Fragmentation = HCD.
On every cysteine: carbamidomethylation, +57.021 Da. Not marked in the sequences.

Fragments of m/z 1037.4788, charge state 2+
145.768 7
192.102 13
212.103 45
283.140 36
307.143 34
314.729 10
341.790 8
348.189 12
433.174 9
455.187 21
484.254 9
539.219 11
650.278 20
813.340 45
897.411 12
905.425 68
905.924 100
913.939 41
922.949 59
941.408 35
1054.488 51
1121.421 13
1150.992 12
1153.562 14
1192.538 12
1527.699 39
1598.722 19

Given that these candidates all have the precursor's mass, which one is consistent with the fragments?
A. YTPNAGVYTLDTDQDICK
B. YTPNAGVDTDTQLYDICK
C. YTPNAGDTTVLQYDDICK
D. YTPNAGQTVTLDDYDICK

It is C, YTPNAGDTTVLQYDDICK. How many b and y ions does each candidate match? 4 for A, 4 for B, 9 for C and 5 for D.

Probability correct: 0.99
Ion assignments: 212.103 [PN internal], 283.140 [PNA internal], 307.143 [y2], 455.187 [PNAGD internal], 650.278 [y5], 813.340 [y6], 905.425 [y16^2+], 905.924 [y16^2+ M+1], 941.408 [y7], 1054.488 [y8], 1153.562 [y9], 1527.699 [y13], 1598.722 [y14]